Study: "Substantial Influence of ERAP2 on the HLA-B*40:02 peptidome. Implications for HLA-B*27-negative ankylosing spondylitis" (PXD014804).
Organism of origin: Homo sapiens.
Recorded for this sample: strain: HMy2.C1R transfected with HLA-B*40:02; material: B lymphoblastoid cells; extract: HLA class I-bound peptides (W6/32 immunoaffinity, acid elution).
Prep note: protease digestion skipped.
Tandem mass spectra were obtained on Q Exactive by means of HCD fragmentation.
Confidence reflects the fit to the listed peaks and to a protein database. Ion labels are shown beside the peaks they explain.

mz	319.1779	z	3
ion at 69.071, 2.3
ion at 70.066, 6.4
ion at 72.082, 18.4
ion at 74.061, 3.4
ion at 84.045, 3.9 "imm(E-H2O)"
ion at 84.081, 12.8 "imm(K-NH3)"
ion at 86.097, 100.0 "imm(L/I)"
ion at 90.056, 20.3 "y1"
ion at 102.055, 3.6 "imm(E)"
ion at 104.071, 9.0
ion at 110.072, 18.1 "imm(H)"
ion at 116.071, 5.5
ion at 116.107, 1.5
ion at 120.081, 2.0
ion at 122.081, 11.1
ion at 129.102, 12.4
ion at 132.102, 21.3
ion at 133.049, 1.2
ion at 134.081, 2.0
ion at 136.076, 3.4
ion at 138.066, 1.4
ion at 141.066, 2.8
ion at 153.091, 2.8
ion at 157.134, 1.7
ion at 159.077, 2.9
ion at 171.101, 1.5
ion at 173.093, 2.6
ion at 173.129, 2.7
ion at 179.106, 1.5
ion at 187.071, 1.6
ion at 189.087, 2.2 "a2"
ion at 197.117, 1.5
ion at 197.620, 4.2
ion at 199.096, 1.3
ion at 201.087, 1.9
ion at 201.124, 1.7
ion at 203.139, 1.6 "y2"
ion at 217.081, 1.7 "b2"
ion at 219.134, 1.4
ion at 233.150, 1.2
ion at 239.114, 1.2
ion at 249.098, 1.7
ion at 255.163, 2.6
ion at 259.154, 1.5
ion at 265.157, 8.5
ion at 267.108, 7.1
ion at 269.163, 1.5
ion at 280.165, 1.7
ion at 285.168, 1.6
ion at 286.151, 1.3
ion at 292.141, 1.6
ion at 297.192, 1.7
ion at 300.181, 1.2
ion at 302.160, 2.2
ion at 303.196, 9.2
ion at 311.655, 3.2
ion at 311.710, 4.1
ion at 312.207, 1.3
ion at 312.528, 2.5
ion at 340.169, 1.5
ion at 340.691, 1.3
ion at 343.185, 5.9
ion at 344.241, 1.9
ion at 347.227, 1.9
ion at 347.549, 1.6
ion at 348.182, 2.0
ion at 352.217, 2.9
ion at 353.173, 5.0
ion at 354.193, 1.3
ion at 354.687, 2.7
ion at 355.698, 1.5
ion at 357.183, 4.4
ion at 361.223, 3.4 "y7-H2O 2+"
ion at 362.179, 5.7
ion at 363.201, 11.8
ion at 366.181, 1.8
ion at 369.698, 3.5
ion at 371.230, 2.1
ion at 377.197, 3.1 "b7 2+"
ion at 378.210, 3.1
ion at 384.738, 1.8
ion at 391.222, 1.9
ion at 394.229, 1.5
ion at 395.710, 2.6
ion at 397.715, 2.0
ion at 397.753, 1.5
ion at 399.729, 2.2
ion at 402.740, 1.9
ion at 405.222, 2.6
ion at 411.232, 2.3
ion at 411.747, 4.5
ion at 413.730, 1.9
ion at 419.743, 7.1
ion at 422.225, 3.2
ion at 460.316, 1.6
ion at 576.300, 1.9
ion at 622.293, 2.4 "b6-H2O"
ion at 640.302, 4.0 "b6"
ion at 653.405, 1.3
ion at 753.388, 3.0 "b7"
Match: SEHSKAILA, 80%; or anything else, 20%